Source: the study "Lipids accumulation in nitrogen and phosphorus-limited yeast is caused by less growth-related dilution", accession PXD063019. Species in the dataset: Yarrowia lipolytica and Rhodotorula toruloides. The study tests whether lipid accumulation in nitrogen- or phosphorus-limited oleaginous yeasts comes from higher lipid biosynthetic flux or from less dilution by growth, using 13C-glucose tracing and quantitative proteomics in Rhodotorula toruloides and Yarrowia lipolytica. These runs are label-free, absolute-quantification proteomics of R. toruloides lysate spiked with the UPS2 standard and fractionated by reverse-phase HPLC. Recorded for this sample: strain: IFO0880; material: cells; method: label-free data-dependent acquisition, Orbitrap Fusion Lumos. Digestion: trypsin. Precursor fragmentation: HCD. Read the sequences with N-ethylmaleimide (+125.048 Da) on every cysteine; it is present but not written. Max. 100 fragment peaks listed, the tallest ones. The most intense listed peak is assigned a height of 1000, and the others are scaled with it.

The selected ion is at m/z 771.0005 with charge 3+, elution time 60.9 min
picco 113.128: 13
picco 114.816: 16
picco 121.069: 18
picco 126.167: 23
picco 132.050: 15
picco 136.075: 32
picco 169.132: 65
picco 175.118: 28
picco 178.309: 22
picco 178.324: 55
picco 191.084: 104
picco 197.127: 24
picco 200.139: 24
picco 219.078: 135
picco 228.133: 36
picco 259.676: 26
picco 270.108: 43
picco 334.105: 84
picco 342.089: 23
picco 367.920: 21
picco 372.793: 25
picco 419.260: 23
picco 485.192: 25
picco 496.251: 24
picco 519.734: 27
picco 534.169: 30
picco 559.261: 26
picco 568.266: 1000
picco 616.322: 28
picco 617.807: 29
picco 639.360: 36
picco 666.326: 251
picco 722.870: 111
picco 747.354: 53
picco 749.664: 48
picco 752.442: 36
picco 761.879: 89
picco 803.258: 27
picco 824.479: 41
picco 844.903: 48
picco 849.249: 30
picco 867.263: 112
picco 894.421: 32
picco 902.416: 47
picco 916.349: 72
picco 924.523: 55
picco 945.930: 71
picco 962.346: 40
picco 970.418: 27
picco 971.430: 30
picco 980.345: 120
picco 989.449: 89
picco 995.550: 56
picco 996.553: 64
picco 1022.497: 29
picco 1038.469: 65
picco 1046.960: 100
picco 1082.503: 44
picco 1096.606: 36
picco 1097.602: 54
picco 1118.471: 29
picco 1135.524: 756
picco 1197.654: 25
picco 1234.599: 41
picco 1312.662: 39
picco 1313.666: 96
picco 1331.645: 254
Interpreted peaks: 175.118 y1; 496.251 y4; 747.354 y6; 894.421 y7; 1038.469 y9; 519.734 y9++; 1135.524 y10; 568.266 y10++; 1234.599 y11; 617.807 y11++; 1331.645 y12; 666.326 y12++; 722.870 y13++; 844.903 y15++; 902.416 y16++; 945.930 y17++; 989.449 y18++; 1046.960 y19++; 219.078 b2; 334.105 b3; 867.263 b8; 980.345 b9; 559.261 y10-H2O++; 270.108 b3-CH4SO; 849.249 b8-H2O; 916.349 b9-CH4SO; 962.346 b9-H2O; 191.084 a2; 749.664 precursor-CH4SO+++; 169.132 PV-CO internal; 197.127 PV internal
Match: M(+15.99)ADSSDDELPVPGSFHNFSSR [high]
Modified residues: oxidation on M1
Formula: C97H143N27O37S
Calculated monoisotopic mass: 2309.9859 Da
Matched intensity: 76%
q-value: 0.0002
Protein: ubiquitinyl hydrolase 1 (FGENESH: predicted gene_1.391, A0A0K3C7S1)
Species: Rhodotorula toruloides
Stretches of unproven order: M1-A2, D7-E8, G13-S14, H16-N17, F18-S20